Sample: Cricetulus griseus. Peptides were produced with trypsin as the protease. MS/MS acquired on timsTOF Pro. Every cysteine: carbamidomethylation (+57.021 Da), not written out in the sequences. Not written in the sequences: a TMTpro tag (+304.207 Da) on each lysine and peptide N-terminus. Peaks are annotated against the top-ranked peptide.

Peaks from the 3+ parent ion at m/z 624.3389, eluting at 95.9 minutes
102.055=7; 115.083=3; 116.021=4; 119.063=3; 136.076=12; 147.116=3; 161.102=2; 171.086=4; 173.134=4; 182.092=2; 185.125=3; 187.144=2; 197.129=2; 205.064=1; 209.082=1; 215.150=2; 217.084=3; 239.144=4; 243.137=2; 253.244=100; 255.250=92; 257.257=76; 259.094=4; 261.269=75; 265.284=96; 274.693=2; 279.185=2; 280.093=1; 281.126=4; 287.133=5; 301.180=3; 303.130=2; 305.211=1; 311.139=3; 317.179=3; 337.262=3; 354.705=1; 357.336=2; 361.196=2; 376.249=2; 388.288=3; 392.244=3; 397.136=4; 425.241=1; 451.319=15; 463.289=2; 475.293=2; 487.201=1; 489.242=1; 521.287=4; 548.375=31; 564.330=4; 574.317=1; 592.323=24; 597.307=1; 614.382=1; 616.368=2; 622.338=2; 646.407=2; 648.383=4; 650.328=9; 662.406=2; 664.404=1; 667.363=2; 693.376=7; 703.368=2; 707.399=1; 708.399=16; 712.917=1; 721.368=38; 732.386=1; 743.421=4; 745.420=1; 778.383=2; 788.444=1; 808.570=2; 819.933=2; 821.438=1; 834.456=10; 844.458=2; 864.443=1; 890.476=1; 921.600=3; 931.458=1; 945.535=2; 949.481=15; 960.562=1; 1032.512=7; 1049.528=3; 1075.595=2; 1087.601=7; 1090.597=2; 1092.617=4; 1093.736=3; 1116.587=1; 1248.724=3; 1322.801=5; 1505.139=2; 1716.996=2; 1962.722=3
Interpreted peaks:
| m/z | ion |
|---|---|
| 451.319 | y1 |
| 548.375 | y2 |
| 274.693 | y2(2+) |
| 708.399 | y3 |
| 354.705 | y3(2+) |
| 376.249 | b1 |
| 463.289 | b2 |
| 592.323 | b3 |
| 721.368 | b4 |
| 834.456 | b5 |
| 949.481 | b6 |
| 574.317 | b3-H2O |
| 703.368 | b4-H2O |
| 931.458 | b6-H2O |
| 1032.512 | b7-H2O |
| 564.330 | a3 |
| 693.376 | a4 |
| 487.201 | int EELD |
| 102.055 | imm E |
Peptide call: ASEELDTICPK
Chance of being right: 99%
Modified residues: only the fixed ones; Elemental formula: C68[13C]14H137N15[15N]4O27S; Bonds covered: 9 of 10; Measured neutral mass: 1869.995 Da